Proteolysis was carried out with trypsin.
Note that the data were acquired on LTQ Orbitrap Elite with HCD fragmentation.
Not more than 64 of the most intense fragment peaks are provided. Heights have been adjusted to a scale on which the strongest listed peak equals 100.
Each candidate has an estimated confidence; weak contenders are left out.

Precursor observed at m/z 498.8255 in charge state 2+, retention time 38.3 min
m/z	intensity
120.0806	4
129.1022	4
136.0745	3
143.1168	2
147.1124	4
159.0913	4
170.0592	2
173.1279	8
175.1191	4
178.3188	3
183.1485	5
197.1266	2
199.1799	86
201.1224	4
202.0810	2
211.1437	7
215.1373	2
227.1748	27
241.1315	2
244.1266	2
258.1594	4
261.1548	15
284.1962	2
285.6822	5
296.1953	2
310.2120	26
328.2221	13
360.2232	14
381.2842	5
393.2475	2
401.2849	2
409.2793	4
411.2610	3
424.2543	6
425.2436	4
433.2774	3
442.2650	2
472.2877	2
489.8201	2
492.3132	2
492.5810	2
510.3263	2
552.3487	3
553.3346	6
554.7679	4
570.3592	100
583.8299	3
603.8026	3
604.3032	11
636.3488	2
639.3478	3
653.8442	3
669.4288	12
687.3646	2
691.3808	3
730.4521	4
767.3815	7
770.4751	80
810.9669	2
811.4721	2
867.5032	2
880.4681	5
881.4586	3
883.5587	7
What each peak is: 147.1124 = y1 +K, 261.1548 = y2 +N, 360.2232 = y3 +V, 570.3592 = y5 +PI, 285.6822 = y5++, 669.4288 = y6 +V, 770.4751 = y7 +T, 883.5587 = y8 +I, 227.1748 = b2 +LI, 328.2221 = b3 +T, 129.1022 = y1-H2O, 244.1266 = y2-NH3, 553.3346 = y5-NH3, 433.2774 = y8-H2O++, 310.2120 = b3-H2O, 409.2793 = b4-H2O, 199.1799 = a2, 489.8201 = p-H2O++, 173.1279 = internal TV-CO, 183.1485 = internal PI-CO, 197.1266 = internal VP, 201.1224 = internal TV, 211.1437 = internal PI, 215.1373 = internal IT, 411.2610 = internal ITVP, 424.2543 = internal PIVN
Peptide: LITVPIVNK
Posterior probability: 99%
Formula: C47H85N11O12
Calculated monoisotopic mass: 995.6379 Da
Error: -1.5 ppm
Intensity explained: 79%
Cleavages seen: 7 of 8
Measured neutral mass: 995.636 Da
Residues the ladder does not order: P5-I6